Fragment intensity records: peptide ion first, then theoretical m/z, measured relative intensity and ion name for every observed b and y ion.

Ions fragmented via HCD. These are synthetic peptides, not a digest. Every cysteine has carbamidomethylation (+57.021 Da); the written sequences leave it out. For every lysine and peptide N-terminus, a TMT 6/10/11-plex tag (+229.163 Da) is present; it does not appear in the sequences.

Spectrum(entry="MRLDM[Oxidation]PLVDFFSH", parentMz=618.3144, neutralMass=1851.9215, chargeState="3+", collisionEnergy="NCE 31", msms=[(156.077,1.000,"y1"),(243.109,0.480,"y2"),(373.215,0.610,"b4++"),(390.177,0.060,"y3"),(446.733,0.100,"b5++"),(481.243,0.030,"y8++"),(495.259,0.010,"b6++"),(537.246,0.130,"y4"),(551.801,0.090,"b7++"),(601.335,0.120,"b8++"),(652.273,0.050,"y5"),(658.849,0.830,"b9++"),(732.383,0.510,"b10++"),(745.423,0.070,"b4"),(751.341,0.040,"y6"),(805.917,0.270,"b11++"),(849.433,0.290,"b12++"),(864.425,0.010,"y7"),(892.458,0.010,"b5"),(961.478,0.040,"y8"),(1108.513,0.030,"y9"),(1316.690,0.020,"b9"),(1463.759,0.010,"b10")])

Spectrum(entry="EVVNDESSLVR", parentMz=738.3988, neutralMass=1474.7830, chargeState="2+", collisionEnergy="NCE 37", msms=[(175.119,1.000,"y1"),(274.187,0.090,"y2"),(359.213,0.790,"b1"),(458.281,0.560,"b2"),(474.303,0.060,"y4"),(557.350,0.390,"b3"),(561.336,0.320,"y5"),(671.393,0.250,"b4"),(690.378,0.970,"y6"),(786.419,0.790,"b5"),(805.405,0.150,"y7"),(915.462,0.280,"b6"),(919.448,0.320,"y8"),(1002.494,0.240,"b7"),(1018.516,0.420,"y9"),(1089.526,0.400,"b8"),(1117.585,0.480,"y10"),(1202.610,0.150,"b9"),(1301.679,0.320,"b10")])

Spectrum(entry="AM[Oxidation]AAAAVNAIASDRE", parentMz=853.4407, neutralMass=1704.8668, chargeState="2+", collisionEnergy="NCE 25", msms=[(301.207,0.360,"b1"),(304.162,1.000,"y2"),(419.188,0.040,"y3"),(448.243,0.180,"b2"),(506.221,0.060,"y4"),(519.280,0.160,"b3"),(577.258,0.170,"y5"),(590.317,0.190,"b4"),(661.354,0.190,"b5"),(690.342,0.070,"y6"),(732.391,0.130,"b6"),(761.379,0.050,"y7"),(779.914,0.430,"b14++"),(831.460,0.240,"b7"),(875.422,0.170,"y8"),(945.503,0.060,"b8"),(1016.540,0.080,"b9"),(1045.527,0.140,"y10"),(1116.564,0.150,"y11"),(1129.624,0.120,"b10"),(1187.601,0.110,"y12"),(1200.661,0.040,"b11"),(1258.639,0.090,"y13"),(1402.720,0.190,"b13"),(1405.674,0.080,"y14")])

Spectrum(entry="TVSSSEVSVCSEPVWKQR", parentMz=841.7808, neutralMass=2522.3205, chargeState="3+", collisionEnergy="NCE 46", msms=[(175.119,0.460,"y1"),(303.178,0.130,"y2"),(331.218,0.650,"b1"),(430.286,0.390,"b2"),(517.318,0.350,"b3"),(521.822,0.150,"y6++"),(586.343,0.230,"y7++"),(604.350,0.310,"b4"),(691.382,0.400,"b5"),(820.425,1.000,"b6"),(919.493,0.270,"b7"),(1006.525,0.270,"b8"),(1042.636,0.270,"y6"),(1418.741,0.120,"y9"),(1604.842,0.100,"y11")])

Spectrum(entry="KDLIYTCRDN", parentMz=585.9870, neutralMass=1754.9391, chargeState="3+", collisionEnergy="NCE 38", msms=[(133.061,0.040,"y1"),(248.088,0.020,"y2"),(294.218,0.070,"b1++"),(351.731,1.000,"b2++"),(408.273,0.290,"b3++"),(464.815,0.270,"b4++"),(546.347,0.240,"b5++"),(564.219,0.030,"y4"),(596.871,0.100,"b6++"),(665.267,0.040,"y5"),(676.886,0.050,"b7++"),(702.455,0.030,"b2"),(828.331,0.080,"y6"),(941.415,0.050,"y7"),(1054.499,0.090,"y8"),(1169.526,0.030,"y9")])

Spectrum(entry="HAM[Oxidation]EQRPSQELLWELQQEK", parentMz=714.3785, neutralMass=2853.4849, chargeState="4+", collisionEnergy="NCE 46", msms=[(367.229,0.290,"b1"),(376.276,1.000,"y1"),(437.554,0.030,"b9+++"),(438.266,0.120,"b2"),(480.568,0.020,"b10+++"),(499.756,0.040,"b6++"),(505.318,0.600,"y2"),(591.798,0.020,"b8++"),(633.377,0.410,"y3"),(655.827,0.090,"b9++"),(720.349,0.480,"b10++"),(761.435,0.150,"y4"),(776.891,0.240,"b11++"),(833.433,0.140,"b12++"),(874.520,0.070,"y5"),(880.475,0.050,"y12++"),(926.472,0.030,"b13++")])

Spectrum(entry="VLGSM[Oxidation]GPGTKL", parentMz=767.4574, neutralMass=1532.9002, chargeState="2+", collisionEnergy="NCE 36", msms=[(329.239,1.000,"b1"),(372.744,0.030,"y5++"),(401.255,0.010,"y6++"),(442.323,0.410,"b2"),(489.360,0.250,"y2"),(499.344,0.200,"b3"),(586.376,0.210,"b4"),(590.407,0.070,"y3"),(647.429,0.040,"y4"),(701.910,0.020,"b10++"),(733.412,0.040,"b5"),(744.482,0.240,"y5"),(790.433,0.030,"b6"),(801.503,0.260,"y6"),(948.539,0.010,"y7"),(1035.571,0.010,"y8"),(1092.592,0.030,"y9"),(1205.676,0.030,"y10")])